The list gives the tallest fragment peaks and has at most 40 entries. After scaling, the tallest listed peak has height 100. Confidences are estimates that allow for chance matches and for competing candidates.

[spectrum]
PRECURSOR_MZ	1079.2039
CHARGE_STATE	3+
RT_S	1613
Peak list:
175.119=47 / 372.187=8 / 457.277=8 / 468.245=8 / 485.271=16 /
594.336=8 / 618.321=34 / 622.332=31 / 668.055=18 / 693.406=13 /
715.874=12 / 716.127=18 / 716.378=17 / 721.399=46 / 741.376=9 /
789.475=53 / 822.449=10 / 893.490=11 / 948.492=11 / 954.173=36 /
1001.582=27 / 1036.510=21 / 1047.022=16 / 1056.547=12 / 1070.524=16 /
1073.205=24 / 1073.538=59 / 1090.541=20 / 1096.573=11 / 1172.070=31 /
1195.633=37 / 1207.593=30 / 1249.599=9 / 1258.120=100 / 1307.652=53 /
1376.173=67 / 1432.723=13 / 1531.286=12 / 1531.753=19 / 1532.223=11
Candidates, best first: {"KNEIHVTAYSPLGSQEGGRDLIHDQTVDR": "highly likely, 90%"}
Modified residues: none | Molecular formula: C137H219N43O48 | Mass error: -3.7 ppm | Matched intensity: 73% | Backbone bonds with an ion: 13 of 28 | Order not shown by the fragments: N2-E3, P11-E16, G17-D20, L21-D24, Q25-D28
Identified fragments: y1 (175.119), b3 (372.187), a4 (457.277), b4-NH3 (468.245), b4 (485.271), a5 (594.336), y5 (618.321), b5 (622.332), a6 (693.406), b6 (721.399), y13(2+) (741.376), b7 (822.449), b8 (893.490), y28(3+) (1036.510), y19(2+) (1047.022), b9 (1056.547), b20(2+) (1070.524), p-H2O(3+) (1073.205), p-NH3(3+) (1073.538), y20(2+) (1090.541), y9 (1096.573), y21(2+) (1172.070), y22(2+) (1207.593), y23-NH3(2+) (1249.599), y23(2+) (1258.120), y24(2+) (1307.652), y25(2+) (1376.173), y26(2+) (1432.723)

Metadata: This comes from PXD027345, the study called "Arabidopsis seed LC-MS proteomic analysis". organism=Arabidopsis thaliana. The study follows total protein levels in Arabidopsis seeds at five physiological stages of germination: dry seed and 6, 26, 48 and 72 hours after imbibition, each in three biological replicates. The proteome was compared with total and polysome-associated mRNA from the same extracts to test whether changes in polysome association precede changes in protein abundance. Sample conditions: strain: Columbia-0; material: germinating seeds; genotype: wild type; extract: total protein, chloroform/methanol precipitation, tryptic digest. The enzyme used for digestion was trypsin. Fragmentation by HCD; spectra measured on Q Exactive HF.